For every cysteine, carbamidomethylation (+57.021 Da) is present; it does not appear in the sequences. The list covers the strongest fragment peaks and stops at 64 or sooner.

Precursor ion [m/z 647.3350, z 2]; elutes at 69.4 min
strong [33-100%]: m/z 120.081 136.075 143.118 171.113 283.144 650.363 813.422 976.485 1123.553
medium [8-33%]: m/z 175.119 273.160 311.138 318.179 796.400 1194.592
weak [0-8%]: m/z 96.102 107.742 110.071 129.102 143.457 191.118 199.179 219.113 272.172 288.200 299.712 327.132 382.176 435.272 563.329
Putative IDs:
#1 VAFYYSQFLR | almost certain, 99%
Formula: C64H88N14O15
Precursor mass error: +0.1 ppm
Share of listed intensity explained: 93%
Source protein: Nephrocystin 3-like N-terminal domain-containing protein (ASPBRDRAFT_162737, A0A1L9U5M6)
Protein's organism: Aspergillus brasiliensis
Observed mass: 1292.655 Da
Order not fixed by the main ion series: none
Ion assignments:
175.119,y1
288.200,y2
435.272,y3
563.329,y4
650.363,y5
813.422,y6
976.485,y7
1123.553,y8
1194.592,y9
171.113,b2
318.179,b3
796.400,y6-NH3
143.118,a2
191.118,AF-CO internal
219.113,AF internal
283.144,FY-CO internal
311.138,FY internal
327.132,YY internal
382.176,AFY internal
120.081,F immonium
136.075,Y immonium

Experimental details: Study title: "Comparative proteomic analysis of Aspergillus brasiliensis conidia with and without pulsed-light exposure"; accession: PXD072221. The sample comes from Aspergillus brasiliensis CBS 101740. Recorded for this sample: strain: CBS 101740; material: conidia; treatment: untreated control; dose: 0 J/cm2. Digestion was done with trypsin. Acquired on Q Exactive HF.